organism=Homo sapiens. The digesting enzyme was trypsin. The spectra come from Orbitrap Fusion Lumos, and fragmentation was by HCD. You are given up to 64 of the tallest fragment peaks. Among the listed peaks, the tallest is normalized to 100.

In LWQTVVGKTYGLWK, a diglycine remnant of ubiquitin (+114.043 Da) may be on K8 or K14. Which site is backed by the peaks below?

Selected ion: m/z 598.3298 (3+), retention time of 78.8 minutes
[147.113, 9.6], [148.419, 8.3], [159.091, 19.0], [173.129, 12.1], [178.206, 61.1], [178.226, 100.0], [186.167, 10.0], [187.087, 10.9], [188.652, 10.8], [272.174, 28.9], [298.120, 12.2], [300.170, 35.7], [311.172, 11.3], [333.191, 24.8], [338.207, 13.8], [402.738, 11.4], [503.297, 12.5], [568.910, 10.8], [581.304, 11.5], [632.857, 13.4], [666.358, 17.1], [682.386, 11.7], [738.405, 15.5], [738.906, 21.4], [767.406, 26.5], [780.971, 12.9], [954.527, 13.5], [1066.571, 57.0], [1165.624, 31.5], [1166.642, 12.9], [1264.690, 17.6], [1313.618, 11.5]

K8 carries the modification: LWQTVVGK(+114.04)TYGLWK. Take y2 at 333.191, y4 at 503.297 and y5 at 666.358: this evidence fits K8 and not K14.

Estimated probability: 99%
Fragment ions: 1066.571 -> y8; 300.170 -> b2; 1165.624 -> y9; 272.174 -> a2; 767.406 -> y6; 333.191 -> y2; 738.906 -> y12-NH3++; 159.091 -> imm(W); 1264.690 -> y10; 666.358 -> y5; 738.405 -> y12-H2O++; 632.857 -> y10++; 503.297 -> y4; 147.113 -> y1